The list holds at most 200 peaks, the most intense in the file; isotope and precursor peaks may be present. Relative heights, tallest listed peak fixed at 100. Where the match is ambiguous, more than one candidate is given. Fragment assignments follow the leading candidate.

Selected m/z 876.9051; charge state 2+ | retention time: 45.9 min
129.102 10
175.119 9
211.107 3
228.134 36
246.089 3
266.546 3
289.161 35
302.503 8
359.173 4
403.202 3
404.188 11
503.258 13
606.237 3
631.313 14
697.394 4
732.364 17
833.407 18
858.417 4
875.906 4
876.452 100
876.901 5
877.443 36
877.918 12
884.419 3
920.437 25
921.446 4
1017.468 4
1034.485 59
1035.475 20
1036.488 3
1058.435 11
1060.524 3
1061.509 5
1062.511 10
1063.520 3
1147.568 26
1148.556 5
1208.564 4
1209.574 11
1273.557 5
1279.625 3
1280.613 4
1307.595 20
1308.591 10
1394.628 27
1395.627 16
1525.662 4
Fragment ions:
ion	m/z
y(10)	1034.485
b(2)	228.134
y(2)	289.161
y(13)	1394.628
y(11)	1147.568
y(9)	920.437
y(12)	1307.595
y(8)	833.407
y(7)	732.364
y(13) isotope	1395.627
y(6)	631.313
y(4)	503.258
y(3)	404.188
y(12) isotope	1308.591
y(1)	175.119
prec^2	876.901
y(10)-NH3	1017.468
y(14)	1525.662
y(9) isotope	921.446
b(3)	359.173
b(5)	606.237
b(2)-NH3	211.107
NM internal	246.089
Best match: INMSC(+57.02)INSTTGAVDNR - confident, 99%
Chemical formula: C68H117N23O27S2 | Precursor error: +1.5 ppm | Intensity explained: 57% | Bonds covered: 13 of 15 | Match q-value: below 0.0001 | Protein match: UBC core domain-containing protein (100122032, A0A7M7LMP9) | Position in protein: 87-102 | Taxon: Nasonia vitripennis | Neutral mass: 1751.796 Da | Order not shown by the fragments: I1-N2, G11-A12

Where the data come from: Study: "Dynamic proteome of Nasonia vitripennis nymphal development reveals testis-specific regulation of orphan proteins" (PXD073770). Sampled organism(s): Nasonia vitripennis. Digestion: trypsin. Spectrometer: Q Exactive HF.